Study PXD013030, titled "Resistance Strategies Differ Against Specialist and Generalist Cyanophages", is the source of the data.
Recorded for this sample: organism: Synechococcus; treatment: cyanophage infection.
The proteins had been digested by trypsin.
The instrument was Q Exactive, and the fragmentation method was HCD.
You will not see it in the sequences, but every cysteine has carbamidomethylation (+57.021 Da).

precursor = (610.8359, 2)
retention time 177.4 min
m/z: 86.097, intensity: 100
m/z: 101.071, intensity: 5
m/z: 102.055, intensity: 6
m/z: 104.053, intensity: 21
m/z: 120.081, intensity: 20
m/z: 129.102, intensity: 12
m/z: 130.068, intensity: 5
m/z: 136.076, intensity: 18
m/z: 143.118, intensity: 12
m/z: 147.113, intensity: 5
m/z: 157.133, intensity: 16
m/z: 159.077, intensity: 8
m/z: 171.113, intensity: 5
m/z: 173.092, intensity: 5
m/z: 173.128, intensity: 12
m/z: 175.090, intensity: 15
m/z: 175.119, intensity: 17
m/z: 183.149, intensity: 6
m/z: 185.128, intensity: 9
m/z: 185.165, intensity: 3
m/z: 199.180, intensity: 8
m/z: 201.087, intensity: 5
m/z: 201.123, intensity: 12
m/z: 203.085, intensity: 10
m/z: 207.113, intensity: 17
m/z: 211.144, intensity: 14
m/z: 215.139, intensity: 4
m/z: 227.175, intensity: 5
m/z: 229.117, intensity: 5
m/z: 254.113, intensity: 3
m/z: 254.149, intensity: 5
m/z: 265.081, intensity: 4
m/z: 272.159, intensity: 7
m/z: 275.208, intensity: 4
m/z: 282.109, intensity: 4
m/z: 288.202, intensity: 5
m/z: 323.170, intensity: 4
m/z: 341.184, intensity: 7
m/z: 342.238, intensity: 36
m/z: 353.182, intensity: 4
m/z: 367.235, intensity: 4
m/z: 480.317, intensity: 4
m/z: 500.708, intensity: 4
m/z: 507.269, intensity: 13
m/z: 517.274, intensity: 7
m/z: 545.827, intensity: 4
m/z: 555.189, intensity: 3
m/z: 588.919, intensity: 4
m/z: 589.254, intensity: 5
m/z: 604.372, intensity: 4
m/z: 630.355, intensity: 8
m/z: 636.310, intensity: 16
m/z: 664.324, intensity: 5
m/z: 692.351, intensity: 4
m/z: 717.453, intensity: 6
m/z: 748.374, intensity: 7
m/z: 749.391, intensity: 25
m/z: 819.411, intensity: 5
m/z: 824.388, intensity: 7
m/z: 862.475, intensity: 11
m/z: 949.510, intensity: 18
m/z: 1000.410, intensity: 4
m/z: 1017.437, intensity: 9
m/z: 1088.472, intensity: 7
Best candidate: TGLSLLEGFQR
P(correct): 99%
Calculated mass: 1219.6561 Da; Precursor error: +1.0 ppm; Intensity explained: 40%; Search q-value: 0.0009; Observed mass: 1219.657 Da; Peptide ends: one end was not made by the enzyme
What each peak is: 86.097 L/I immonium; 749.391 y6; 120.081 F immonium; 949.510 y8; 175.119 y1; 636.310 y5; 507.269 y4; 862.475 y7; 159.077 b2; 272.159 b3; 341.184 b4-H2O; 102.055 E immonium; 101.071 Q immonium; 254.149 b3-H2O